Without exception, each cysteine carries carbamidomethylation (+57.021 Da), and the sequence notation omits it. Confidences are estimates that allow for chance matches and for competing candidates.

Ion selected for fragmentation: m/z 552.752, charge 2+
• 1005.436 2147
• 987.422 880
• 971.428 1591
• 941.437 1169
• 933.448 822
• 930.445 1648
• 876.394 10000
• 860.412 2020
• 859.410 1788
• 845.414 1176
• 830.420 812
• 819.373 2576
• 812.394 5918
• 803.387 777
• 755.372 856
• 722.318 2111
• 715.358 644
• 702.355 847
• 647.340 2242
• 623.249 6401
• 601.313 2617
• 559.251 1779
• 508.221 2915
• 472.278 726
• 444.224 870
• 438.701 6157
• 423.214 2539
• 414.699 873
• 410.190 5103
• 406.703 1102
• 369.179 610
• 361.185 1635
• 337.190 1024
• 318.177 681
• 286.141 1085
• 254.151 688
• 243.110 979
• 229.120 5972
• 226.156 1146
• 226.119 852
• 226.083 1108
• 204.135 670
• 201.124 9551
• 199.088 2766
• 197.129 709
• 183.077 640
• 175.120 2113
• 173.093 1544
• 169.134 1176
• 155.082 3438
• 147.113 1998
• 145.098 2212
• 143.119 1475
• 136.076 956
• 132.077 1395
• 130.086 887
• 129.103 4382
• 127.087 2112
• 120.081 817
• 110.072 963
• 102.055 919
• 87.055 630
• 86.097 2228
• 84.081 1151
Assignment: VEGPVDM(+15.99)GER
Match probability: 0.99
Theoretical neutral mass: 1103.4917 Da; Bonds covered: 8 of 9; Observed mass: 1103.489 Da; Order not shown by the fragments: G8-E9
Marked peaks: 175.120 -> y1, 361.185 -> y3, 508.221 -> y4, 623.249 -> y5, 722.318 -> y6, 819.373 -> y7, 410.190 -> y7++, 876.394 -> y8, 438.701 -> y8++, 1005.436 -> y9, 229.120 -> b2, 286.141 -> b3, 444.224 -> y4-CH4SO, 559.251 -> y5-CH4SO, 755.372 -> y7-CH4SO, 812.394 -> y8-CH4SO, 406.703 -> y8-CH4SO++, 941.437 -> y9-CH4SO, 987.422 -> y9-H2O, 201.124 -> a2, 127.087 -> int(GP-CO), 155.082 -> int(GP), 169.134 -> int(PV-CO), 197.129 -> int(PV), 254.151 -> int(GPV), 369.179 -> int(GPVD), 102.055 -> immonium E
Apparently also in the isolation window: ATAGSNPNWGK, 2+, precursor 551.77. Ions: 147.113 -> y1, 173.093 -> b2, 204.135 -> y2, 601.313 -> y5, 715.358 -> y6, 859.410 -> y8, 930.445 -> y9

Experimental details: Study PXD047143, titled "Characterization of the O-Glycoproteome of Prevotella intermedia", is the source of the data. Sample organism: Prevotella intermedia ATCC 25611 = DSM 20706. The sample: strain: ATCC 25611. Enzymatic digestion was performed using trypsin. MS instrument: Orbitrap Fusion Lumos.